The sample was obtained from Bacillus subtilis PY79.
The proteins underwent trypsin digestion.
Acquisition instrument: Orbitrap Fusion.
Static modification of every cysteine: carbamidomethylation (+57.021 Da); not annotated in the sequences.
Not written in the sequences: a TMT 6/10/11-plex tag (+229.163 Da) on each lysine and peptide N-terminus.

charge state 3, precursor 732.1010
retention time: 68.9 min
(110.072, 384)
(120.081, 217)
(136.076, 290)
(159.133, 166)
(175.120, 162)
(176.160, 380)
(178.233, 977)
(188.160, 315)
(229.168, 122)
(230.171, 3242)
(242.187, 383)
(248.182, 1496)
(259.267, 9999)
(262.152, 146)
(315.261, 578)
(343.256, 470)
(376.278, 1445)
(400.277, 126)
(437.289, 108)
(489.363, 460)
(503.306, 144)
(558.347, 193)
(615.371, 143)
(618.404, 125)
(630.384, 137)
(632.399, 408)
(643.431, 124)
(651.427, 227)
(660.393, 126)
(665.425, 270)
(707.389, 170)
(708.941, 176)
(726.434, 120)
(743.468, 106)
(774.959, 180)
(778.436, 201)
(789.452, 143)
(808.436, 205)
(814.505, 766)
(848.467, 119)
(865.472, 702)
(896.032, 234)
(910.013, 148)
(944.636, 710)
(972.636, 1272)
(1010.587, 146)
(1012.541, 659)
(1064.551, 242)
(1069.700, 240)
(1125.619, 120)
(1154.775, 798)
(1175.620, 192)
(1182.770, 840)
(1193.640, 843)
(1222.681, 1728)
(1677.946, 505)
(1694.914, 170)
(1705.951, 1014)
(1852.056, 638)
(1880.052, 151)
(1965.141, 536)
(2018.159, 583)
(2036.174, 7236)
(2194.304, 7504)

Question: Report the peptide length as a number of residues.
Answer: Residue count: 14.

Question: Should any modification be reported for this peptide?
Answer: No reportable modification.

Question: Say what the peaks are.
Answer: 376.278 (y1+ +K), 489.363 (y2+ +I), 618.404 (y3+ +E), 778.436 (y4+ +C), 865.472 (y5+ +S), 1012.541 (y6+ +F), 1125.619 (y7+ +L), 1222.681 (y8+ +P), 1852.056 (y13+), 343.256 (b1+ +L), 400.277 (b2+ +G), 558.347 (b4+ +SA), 615.371 (b5+ +G), 972.636 (b6+ +K), 1182.770 (b8+ +PL), 665.425 (b9++ +F), 708.941 (b10++ +S), 1705.951 (b12+ +CE), 910.013 (b13++ +I), 315.261 (a1+), 944.636 (a6+), 1154.775 (a8+), 1677.946 (a12+), 726.434 (precursor-NH3+++), 2194.304 (precursor+), 120.081 (imm(F)), 230.171 (tag ion)

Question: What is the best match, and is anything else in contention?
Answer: LGSAGKPLFSCEIK
Est. probability: 99%

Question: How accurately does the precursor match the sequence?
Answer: theoretical_mz=732.1006; error=+0.5 ppm.

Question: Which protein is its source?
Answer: 2-succinylbenzoate--CoA ligase (menE, P23971), residues 307 to 320.